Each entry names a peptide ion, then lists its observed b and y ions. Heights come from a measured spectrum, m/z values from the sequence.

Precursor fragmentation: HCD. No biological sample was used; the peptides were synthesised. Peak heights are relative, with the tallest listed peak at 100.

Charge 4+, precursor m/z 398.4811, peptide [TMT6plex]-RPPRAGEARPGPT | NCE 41
193.639 / 63% (b1²⁺); 217.118 / 70% (y2); 242.166 / 7% (b2²⁺); 246.164 / 19% (b4³⁺); 269.843 / 4% (b5³⁺); 274.140 / 11% (y3); 288.850 / 4% (b6³⁺); 331.865 / 41% (b7³⁺); 355.544 / 22% (b8³⁺); 371.193 / 22% (y4);
386.271 / 30% (b1); 407.577 / 26% (b9³⁺); 432.772 / 11% (b6²⁺); 439.928 / 26% (b10³⁺); 458.935 / 26% (b11³⁺); 497.293 / 70% (b7²⁺); 527.294 / 7% (y5); 532.812 / 100% (b8²⁺); 554.797 / 19% (y11²⁺); 598.331 / 22% (y6);
603.323 / 48% (y12²⁺); 784.395 / 7% (y8); 855.432 / 15% (y9); 1064.616 / 4% (b8)

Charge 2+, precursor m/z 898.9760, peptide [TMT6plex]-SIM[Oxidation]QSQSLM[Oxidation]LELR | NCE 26
175.119 / 33% (y1); 288.203 / 100% (y2); 317.202 / 33% (b1); 430.286 / 67% (b2)

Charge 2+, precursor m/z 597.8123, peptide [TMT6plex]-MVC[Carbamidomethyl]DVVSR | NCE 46
175.119 / 54% (y1); 262.151 / 12% (y2); 361.211 / 44% (b1); 460.279 / 66% (b2); 575.315 / 5% (y5); 620.310 / 9% (b3); 735.345 / 100% (y6); 834.414 / 13% (y7)

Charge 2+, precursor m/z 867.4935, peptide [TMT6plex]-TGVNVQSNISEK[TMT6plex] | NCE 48
331.218 / 49% (b1); 376.276 / 39% (y1); 388.239 / 88% (b2); 487.308 / 56% (b3); 505.318 / 11% (y2); 592.350 / 22% (y3); 601.351 / 100% (b4); 700.419 / 19% (b5); 705.434 / 5% (y4); 819.477 / 2% (y5);
828.478 / 12% (b6); 906.509 / 4% (y6); 915.510 / 3% (b7); 1029.553 / 4% (b8); 1034.568 / 1% (y7)

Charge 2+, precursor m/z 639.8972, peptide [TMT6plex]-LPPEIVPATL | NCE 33
132.102 / 2% (y1); 233.150 / 37% (y2); 304.187 / 4% (y3); 343.254 / 26% (b1); 401.239 / 75% (y4); 440.307 / 4% (b2); 500.308 / 3% (y5); 666.402 / 34% (b4); 779.486 / 71% (b5); 878.555 / 100% (b6);
1046.645 / 5% (b8)

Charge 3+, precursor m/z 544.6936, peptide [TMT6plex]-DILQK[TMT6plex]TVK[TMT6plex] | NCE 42
345.197 / 100% (b1); 376.276 / 68% (y1); 458.281 / 49% (b2); 467.328 / 11% (y4²⁺); 475.344 / 26% (y2); 528.845 / 19% (b5²⁺); 531.358 / 17% (y5²⁺); 571.365 / 38% (b3); 576.392 / 38% (y3); 579.368 / 22% (b6²⁺);
587.900 / 25% (y6²⁺); 628.903 / 9% (b7²⁺); 644.442 / 27% (y7²⁺); 699.424 / 25% (b4); 933.650 / 4% (y4)

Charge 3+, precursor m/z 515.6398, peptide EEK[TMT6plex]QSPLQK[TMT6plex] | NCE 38
259.092 / 5% (b2); 357.739 / 34% (y4²⁺); 376.276 / 78% (y1); 401.255 / 7% (y5²⁺); 416.224 / 7% (b5²⁺); 504.334 / 95% (y2); 616.350 / 22% (b3); 617.418 / 34% (y3); 643.913 / 7% (y7²⁺); 714.471 / 100% (y4);
744.409 / 16% (b4); 801.503 / 11% (y5); 831.441 / 16% (b5)